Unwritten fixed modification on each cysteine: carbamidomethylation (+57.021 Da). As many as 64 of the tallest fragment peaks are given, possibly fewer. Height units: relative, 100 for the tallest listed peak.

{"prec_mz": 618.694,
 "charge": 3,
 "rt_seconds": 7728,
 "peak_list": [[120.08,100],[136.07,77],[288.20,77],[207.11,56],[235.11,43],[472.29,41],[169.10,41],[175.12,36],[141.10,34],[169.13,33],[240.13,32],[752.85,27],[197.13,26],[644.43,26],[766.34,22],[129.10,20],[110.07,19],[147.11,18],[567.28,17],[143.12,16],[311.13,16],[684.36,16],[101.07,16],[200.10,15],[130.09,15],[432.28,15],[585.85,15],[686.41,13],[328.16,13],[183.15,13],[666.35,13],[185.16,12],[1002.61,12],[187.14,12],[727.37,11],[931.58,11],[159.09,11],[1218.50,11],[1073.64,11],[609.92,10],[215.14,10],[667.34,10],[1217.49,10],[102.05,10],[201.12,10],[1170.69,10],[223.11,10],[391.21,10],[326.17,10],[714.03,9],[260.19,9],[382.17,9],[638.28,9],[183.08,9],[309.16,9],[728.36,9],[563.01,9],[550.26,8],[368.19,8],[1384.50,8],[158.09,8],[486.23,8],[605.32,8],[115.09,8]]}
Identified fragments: [(147.11, "y1"), (260.19, "y2"), (432.28, "y4"), (644.43, "y6"), (931.58, "y9"), (1002.61, "y10"), (1073.64, "y11"), (1170.69, "y12"), (585.85, "y12²⁺"), (200.10, "b2"), (328.16, "b3"), (486.23, "b5"), (684.36, "b7"), (129.10, "y1-H2O"), (130.09, "y1-NH3"), (183.08, "b2-NH3"), (311.13, "b3-NH3"), (382.17, "b4-NH3"), (567.28, "b6-H2O"), (666.35, "b7-H2O"), (667.34, "b7-NH3"), (101.07, "a1"), (240.13, "int. PAA")]
Sequences that fit:
- QAQASVVPAASSLVITALK, probability 99%
Modifications: none
Molecular formula: C82H144N22O26
Calculated mass: 1853.0622 Da
Share of listed intensity explained: 27%
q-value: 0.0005
Residues whose order the peaks leave open: Q1-A2, A4-S5, S11-L13, V14-I15, T16-A17

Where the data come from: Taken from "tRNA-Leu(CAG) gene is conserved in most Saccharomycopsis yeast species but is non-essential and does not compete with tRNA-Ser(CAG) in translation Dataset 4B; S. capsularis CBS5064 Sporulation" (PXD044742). Derived from Saccharomycopsis capsularis. Recorded for this sample: strain: CBS 5064; material: cells; treatment: sporulation conditions; medium: YM agar; time: 24 days at 25 °C. Proteins were cut into peptides with trypsin. For these measurements the instrument was Q Exactive and fragmentation was done by HCD.